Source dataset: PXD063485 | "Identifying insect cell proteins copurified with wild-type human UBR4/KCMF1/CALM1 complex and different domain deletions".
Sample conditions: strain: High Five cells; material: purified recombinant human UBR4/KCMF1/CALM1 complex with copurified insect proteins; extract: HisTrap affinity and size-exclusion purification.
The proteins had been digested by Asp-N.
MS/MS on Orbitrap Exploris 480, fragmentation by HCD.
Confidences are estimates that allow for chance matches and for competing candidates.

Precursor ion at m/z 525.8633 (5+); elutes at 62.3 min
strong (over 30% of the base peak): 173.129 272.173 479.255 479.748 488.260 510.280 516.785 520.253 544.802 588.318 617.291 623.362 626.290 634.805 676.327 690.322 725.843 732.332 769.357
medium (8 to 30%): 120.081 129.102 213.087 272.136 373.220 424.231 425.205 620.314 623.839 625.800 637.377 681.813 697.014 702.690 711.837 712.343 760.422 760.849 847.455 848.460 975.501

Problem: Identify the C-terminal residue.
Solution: R, arginine.

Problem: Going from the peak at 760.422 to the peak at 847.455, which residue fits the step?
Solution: A difference of 87.033 is observed; it matches serine (S), residue mass 87.032.

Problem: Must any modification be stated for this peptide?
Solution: No reportable modification.

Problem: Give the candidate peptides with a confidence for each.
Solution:
  DRFTPDERFSQASIQSHLHTPR, probability 99%

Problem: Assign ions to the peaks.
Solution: 120.08 -> imm. F; 213.09 -> int PD; 272.14 -> b2; 272.17 -> y2; 373.22 -> y3; 424.23 -> y7++; 479.26 -> y8-H2O++; 479.75 -> y8-NH3++; 488.26 -> y8++; 510.28 -> y4; 520.25 -> b4; 544.80 -> y9++; 588.32 -> y10++; 617.29 -> b10-H2O++; 623.36 -> y5; 623.84 -> y11++; 626.29 -> b10++; 681.81 -> b11-NH3++; 690.32 -> b11++; 702.69 -> y18+++; 725.84 -> b12++; 732.33 -> b6; 760.42 -> y6; 760.85 -> b13-NH3++; 769.36 -> b13++; 847.46 -> y7